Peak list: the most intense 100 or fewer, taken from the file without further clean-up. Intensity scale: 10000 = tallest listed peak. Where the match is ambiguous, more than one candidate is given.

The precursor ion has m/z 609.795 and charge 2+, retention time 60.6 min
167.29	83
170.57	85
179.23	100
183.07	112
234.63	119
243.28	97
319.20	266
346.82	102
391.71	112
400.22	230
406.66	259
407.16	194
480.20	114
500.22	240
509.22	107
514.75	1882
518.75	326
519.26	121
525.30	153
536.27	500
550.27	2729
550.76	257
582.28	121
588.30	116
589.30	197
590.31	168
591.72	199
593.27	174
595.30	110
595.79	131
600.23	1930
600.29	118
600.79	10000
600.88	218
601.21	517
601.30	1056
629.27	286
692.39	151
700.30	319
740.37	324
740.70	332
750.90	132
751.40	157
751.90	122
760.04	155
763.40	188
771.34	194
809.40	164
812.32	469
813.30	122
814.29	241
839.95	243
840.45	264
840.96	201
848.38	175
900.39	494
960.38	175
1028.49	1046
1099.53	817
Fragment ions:
y3: 319.20
b6: 629.27
b7: 700.30
b8: 771.34
b9: 900.39
b10: 1028.49
b10²⁺: 514.75
b11: 1099.53
b11²⁺: 550.27
p-H2O²⁺: 600.79
int AAEK: 400.22
b11²⁺ iso1: 550.76
p-H2O²⁺ iso1: 601.30
Peptide: GEIAEEAAEKAT - 0.85
Molecular formula: C50H83N13O22
Share of listed intensity explained: 65%
Cleavages seen: 6 of 11
Source protein: Caveolae-associated protein 2 (CAVIN2, O95810)
Location: 349-360
Taxon: Homo sapiens
Observed mass: 1217.575 Da
Residues the ladder does not order: G1-E6

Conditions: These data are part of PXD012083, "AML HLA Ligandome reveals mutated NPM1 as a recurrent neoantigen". Source organism: Homo sapiens. Conditions of this sample: material: peripheral blood mononuclear cells; clinical group: acute myeloid leukemia; extract: HLA-bound peptides (immunoprecipitation). Take into account that no protease digestion was applied to these peptides. The experiment used CID for fragmentation.